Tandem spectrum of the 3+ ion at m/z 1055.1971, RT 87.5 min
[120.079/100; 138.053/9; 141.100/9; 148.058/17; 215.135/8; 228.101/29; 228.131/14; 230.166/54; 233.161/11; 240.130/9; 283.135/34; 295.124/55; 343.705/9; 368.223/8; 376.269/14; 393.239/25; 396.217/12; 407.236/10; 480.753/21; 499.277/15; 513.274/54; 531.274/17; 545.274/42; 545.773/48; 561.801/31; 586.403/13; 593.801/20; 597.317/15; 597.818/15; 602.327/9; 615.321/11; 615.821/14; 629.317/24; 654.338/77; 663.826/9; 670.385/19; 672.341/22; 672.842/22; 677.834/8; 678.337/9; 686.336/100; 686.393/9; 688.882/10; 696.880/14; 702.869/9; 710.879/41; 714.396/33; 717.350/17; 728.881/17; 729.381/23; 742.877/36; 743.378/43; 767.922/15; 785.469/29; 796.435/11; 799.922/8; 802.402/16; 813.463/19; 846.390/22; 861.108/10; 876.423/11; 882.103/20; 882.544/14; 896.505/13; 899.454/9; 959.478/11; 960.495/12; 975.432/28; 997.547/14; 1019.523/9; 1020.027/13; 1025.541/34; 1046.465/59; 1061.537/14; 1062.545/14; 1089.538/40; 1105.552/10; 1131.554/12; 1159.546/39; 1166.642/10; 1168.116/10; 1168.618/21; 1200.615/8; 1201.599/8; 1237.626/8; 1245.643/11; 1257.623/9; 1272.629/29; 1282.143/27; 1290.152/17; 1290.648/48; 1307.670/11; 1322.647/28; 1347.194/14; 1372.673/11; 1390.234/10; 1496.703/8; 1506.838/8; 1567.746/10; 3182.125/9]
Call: [TMT6plex]-RAAGEVM[Oxidation]EPANLLAEEK[TMT6plex]DEDLLFE
Certainty: 90%
Lower-ranked matches: none
Calculated mass: 3162.6160 Da
Precursor mass error: -14.7 ppm
Protein match: V-type proton ATPase subunit D (Atp6v1d, P57746)
Species: Mus musculus
Observed mass: 3162.569 Da
Labelled peaks:
120.08,imm(F)
148.06,y1
230.17,tag ion
283.14,internal-PAN
295.12,y2
396.22,internal-PANL
407.24,b6++
480.75,b7++
545.27,b8++
545.77,b8++ 13C
593.80,b9++
602.33,internal-EK[TMT6plex]D
629.32,b10++
686.34,b11++
714.40,b5
717.35,internal-K[TMT6plex]DED
742.88,b12++
743.38,b12++ 13C
785.47,a6
796.44,b6-NH3
813.46,b6
896.51,b7-CH4SO
899.45,b15++
960.50,b7
1025.54,b8-CH4SO
1061.54,a8
1062.55,a8 13C
1089.54,b8
1237.63,y8
1257.62,b10
1307.67,b11-CH4SO

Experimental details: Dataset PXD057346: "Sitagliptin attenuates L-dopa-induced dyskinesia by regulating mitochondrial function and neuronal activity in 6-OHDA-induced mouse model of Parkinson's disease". Origin (species): Mus musculus. Conditions of this sample: run type: fraction series; material: striatum; mixed conditions: vehicle + L-dopa and sitagliptin + L-dopa; fraction: fraction 05. Protein digestion was performed with trypsin. Precursors were fragmented using HCD; instrument: Orbitrap Exploris 240.